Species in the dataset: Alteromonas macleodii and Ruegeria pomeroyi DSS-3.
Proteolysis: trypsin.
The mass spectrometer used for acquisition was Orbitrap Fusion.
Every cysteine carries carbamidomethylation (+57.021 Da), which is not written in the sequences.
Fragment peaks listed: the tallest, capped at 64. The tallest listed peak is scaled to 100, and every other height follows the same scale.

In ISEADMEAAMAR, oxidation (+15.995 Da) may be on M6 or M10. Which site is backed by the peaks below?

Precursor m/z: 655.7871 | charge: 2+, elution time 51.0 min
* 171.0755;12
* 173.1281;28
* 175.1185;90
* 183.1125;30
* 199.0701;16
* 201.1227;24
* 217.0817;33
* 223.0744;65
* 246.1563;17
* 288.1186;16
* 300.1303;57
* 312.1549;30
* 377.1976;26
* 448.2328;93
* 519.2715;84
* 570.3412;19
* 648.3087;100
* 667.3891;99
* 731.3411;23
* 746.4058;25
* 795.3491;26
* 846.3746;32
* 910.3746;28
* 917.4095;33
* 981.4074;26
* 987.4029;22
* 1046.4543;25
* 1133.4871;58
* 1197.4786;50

The ions y4 at 448.2328, y5 at 519.2715 and y6 at 648.3087 fit M6 and not M10. The peptide is ISEADM[Oxidation]EAAMAR; the site is M6.

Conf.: high
Annotated peaks: y1 (175.1185), y2 (246.1563), y3 (377.1976), y4 (448.2328), y5 (519.2715), y6 (648.3087), y7 (795.3491), y8 (910.3746), y9 (981.4074), y11 (1197.4786), b2 (201.1227), y8-CH4SO (846.3746), y9-CH4SO (917.4095), y10-CH4SO (1046.4543), y11-CH4SO (1133.4871), b2-H2O (183.1125), b3-H2O (312.1549), a2 (173.1281), SE-H2O internal (199.0701), SE internal (217.0817), SEA internal (288.1186)